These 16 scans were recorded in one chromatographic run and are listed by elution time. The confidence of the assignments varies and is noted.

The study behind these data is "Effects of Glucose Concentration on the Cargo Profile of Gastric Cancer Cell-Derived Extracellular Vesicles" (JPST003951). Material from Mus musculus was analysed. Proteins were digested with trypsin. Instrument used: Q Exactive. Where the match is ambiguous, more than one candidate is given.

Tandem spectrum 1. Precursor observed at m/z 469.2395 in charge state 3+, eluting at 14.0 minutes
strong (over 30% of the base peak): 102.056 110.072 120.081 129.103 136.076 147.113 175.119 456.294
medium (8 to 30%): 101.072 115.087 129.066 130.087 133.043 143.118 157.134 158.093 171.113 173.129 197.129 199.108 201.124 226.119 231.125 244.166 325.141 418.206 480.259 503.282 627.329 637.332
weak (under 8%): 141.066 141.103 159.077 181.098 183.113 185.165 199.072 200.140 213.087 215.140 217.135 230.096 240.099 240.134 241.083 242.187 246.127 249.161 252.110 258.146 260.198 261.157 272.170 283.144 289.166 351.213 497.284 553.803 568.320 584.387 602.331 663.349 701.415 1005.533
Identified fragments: 110.072 (H immonium) | 120.081 (F immonium) | 136.076 (Y immonium) | 158.093 (y1-NH3) | 175.119 (y1) | 252.110 (b2) | 325.141 (b6-NH3++) | 480.259 (y4) | 627.329 (y5)
Peptide matches: {"HNDGKNIFYAAR": 0.40}

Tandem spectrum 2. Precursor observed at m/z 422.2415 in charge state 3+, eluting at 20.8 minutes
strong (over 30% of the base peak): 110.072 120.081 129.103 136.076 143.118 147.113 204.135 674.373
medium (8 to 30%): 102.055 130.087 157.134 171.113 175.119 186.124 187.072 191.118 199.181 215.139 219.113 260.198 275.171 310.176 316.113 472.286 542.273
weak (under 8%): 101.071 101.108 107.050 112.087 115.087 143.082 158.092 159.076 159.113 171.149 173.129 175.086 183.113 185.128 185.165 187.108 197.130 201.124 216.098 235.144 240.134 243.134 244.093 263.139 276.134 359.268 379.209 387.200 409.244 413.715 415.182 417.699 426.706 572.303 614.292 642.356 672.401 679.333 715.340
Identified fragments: none
Peptide matches: unknown

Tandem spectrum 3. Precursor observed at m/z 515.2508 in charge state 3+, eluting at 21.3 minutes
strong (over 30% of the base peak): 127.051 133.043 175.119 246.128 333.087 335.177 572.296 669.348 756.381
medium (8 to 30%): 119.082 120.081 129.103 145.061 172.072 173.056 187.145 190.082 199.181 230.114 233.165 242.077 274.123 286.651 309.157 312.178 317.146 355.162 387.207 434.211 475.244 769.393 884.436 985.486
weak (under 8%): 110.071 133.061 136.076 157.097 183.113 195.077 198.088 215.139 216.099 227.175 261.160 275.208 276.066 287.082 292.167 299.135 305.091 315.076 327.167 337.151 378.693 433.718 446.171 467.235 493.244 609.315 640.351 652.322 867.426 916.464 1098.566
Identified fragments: none
Peptide matches: not identified

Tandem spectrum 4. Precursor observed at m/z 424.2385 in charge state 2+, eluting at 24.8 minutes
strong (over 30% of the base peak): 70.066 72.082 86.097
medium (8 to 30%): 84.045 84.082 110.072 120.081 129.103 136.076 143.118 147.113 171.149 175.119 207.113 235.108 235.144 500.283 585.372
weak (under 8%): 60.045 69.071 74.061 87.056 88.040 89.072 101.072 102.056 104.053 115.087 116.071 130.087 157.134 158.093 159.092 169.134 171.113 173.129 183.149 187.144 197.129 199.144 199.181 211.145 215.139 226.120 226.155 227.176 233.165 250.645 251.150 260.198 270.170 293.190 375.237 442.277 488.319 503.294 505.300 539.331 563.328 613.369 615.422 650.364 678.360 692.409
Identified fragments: none
Peptide matches: unassigned

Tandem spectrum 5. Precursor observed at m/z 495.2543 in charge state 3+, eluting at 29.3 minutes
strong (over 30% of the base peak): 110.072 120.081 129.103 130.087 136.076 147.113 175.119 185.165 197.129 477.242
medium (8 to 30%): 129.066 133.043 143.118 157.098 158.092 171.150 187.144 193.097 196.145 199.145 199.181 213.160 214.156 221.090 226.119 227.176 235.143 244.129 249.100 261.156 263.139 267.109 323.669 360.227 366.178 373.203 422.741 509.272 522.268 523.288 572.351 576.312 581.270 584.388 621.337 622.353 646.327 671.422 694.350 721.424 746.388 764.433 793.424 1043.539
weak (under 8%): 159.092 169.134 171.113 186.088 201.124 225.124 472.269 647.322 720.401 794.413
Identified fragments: none
Peptide matches: unassigned

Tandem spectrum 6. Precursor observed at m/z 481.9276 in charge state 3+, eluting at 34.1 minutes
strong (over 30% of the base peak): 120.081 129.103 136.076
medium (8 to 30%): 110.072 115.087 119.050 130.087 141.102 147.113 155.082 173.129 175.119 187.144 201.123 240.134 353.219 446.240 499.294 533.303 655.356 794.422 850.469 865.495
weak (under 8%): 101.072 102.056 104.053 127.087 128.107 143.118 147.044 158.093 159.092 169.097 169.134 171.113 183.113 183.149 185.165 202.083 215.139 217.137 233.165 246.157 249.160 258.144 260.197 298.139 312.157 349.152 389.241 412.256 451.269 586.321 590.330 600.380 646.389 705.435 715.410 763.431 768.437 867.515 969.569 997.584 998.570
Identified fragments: 102.056 (E immonium) | 120.081 (F immonium) | 136.076 (Y immonium) | 158.093 (y1-NH3) | 175.119 (y1) | 451.269 (y3) | 655.356 (y5) | 768.437 (y6) | 865.495 (y7)
Peptide matches: {"YGTEKPLGFYIR": 0.85}
Theoretical neutral mass: 1442.7558 Da

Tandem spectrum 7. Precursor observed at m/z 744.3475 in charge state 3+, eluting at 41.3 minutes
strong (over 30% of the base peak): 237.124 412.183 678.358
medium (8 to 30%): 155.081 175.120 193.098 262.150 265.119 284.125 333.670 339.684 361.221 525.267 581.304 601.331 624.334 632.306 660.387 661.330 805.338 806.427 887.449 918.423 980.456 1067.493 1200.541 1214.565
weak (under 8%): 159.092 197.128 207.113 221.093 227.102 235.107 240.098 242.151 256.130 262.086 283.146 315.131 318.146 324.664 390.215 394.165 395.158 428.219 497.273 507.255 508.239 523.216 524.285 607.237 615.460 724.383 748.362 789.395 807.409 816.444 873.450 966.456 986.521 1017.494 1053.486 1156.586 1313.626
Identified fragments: none
Peptide matches: no peptide assigned

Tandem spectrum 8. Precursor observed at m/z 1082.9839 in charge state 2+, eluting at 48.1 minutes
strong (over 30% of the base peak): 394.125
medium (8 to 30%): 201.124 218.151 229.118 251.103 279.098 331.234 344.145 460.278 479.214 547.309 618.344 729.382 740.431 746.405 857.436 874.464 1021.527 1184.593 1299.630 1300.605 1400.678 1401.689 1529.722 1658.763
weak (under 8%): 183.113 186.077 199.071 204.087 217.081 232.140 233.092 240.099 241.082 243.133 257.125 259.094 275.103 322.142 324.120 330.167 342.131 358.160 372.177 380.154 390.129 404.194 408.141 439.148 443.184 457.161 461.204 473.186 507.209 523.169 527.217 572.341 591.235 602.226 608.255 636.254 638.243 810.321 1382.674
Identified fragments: none
Peptide matches: no peptide assigned

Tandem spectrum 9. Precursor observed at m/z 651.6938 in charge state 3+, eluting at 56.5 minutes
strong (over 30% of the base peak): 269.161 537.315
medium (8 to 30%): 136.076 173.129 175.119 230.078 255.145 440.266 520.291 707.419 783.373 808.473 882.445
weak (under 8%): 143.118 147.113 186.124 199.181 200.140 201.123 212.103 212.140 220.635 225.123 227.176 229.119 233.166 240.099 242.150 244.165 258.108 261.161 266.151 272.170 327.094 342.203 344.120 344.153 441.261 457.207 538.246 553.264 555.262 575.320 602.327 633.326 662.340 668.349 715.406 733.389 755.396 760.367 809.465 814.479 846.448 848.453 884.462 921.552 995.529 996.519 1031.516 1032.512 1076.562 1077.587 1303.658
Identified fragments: none
Peptide matches: no reliable match

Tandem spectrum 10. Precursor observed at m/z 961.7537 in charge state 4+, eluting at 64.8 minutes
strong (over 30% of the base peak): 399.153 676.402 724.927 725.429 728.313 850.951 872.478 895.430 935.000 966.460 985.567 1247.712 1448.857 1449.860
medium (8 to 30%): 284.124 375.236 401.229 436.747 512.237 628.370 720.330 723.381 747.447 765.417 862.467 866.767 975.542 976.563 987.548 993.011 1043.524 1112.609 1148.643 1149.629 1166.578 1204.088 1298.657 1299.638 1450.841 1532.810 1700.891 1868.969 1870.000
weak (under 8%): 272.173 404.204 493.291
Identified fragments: none
Peptide matches: unassigned

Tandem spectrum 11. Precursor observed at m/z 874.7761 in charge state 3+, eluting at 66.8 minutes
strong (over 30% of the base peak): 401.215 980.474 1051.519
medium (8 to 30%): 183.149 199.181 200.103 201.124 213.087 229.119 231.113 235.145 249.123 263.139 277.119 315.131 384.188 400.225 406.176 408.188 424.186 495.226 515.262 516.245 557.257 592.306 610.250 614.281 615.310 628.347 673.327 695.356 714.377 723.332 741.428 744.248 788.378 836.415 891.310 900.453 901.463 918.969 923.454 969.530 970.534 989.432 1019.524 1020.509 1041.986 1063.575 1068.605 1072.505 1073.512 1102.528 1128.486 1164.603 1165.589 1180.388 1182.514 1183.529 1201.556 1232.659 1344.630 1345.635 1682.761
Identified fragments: 200.103 (b2) | 315.131 (b3) | 408.188 (y3) | 495.226 (y4) | 557.257 (b5) | 610.250 (y5) | 723.332 (y6) | 836.415 (y7) | 923.454 (y8) | 980.474 (y9) | 1051.519 (y10) | 1128.486 (b12-H2O) | 1164.603 (y11) | 1344.630 (b14) | 1345.635 (b14 isotope)
Peptide matches: {"AQDIEAGDGTTSVVIIAGSLLDSC[Carbamidomethyl]TK isolated at M+1": 0.90}
Theoretical neutral mass: 2620.2902 Da

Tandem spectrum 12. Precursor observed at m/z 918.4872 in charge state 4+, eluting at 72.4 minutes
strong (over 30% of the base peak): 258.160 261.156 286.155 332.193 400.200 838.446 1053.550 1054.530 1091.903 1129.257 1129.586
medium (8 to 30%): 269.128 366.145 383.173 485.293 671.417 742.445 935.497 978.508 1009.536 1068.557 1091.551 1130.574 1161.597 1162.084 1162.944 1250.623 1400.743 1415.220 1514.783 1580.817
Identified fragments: 258.160 (a2) | 261.156 (y3) | 286.155 (b2) | 332.193 (y4) | 383.173 (b3-NH3) | 400.200 (b3) | 838.446 (y8) | 1053.550 (y27+++) | 1068.557 (b9) | 1129.257 (y29+++) | 1129.586 (y29+++ isotope) | 1250.623 (y11)
Peptide matches: {"WVNLPEESLLRPAYVVPWRDPWEPFYVAGGK": 0.90}
Theoretical neutral mass: 3669.8773 Da

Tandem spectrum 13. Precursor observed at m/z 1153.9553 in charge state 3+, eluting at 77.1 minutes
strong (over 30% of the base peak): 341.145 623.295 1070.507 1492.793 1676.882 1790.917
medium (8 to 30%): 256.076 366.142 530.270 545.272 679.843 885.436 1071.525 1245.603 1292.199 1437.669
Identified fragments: 623.295 (b11++) | 679.843 (b12++) | 1070.507 (y9) | 1492.793 (y13) | 1676.882 (y15) | 1790.917 (y16)
Peptide matches: {"DAPQFKPNFAELVLVNPSPVLIYQISSSETR": 0.60}

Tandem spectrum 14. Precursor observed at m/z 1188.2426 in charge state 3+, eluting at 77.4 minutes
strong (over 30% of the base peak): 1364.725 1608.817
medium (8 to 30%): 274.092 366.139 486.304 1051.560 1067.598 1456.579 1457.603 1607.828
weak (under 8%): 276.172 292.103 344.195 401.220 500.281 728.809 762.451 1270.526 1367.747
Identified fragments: 401.220 (internal-PVFG) | 486.304 (y4) | 728.809 (b11++) | 762.451 (y6) | 1067.598 (y9) | 1270.526 (b10) | 1364.725 (y12) | 1607.828 (y14)
Peptide matches: {"KPWM[Oxidation]TFC[Carbamidomethyl]SSEWPVFGVGWPAEGTFYLPTIR": 0.60}

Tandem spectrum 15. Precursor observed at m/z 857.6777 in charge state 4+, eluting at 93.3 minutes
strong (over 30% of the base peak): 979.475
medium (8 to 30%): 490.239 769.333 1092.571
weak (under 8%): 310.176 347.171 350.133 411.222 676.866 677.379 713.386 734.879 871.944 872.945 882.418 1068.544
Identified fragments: 310.176 (y2) | 347.171 (internal-FQA) | 350.133 (internal-AYD) | 411.222 (y3) | 490.239 (y8++) | 769.333 (y6) | 871.944 (b16++) | 882.418 (y7) | 979.475 (y8)
Peptide matches: {"GFDPVSTVLHELTFQAMAYDLLPIENDTYK": 0.60}

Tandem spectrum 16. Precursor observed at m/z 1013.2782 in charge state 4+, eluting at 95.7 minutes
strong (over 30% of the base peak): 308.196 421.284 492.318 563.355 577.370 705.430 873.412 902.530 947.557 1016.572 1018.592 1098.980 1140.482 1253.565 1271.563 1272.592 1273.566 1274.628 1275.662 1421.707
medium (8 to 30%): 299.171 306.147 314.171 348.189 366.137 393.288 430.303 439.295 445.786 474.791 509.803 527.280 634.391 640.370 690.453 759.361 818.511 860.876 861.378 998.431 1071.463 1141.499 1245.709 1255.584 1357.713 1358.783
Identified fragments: 299.171 (internal-ALN) | 306.147 (internal-FSA) | 308.196 (internal-LPP) | 314.171 (internal-AIE) | 430.303 (y4) | 492.318 (internal-PPLLA) | 563.355 (internal-PPLLAA) | 577.370 (y5) | 690.453 (y6) | 902.530 (y8) | 1016.572 (y9) | 1071.463 (b10) | 1140.482 (b11-H2O) | 1253.565 (b12-H2O) | 1271.563 (b12) | 1421.707 (y12)
Peptide matches: {"LSGQGYC[Carbamidomethyl]FSASLPPLLAAAAIEALNIM[Oxidation]EENPDIFAVLK": 0.60}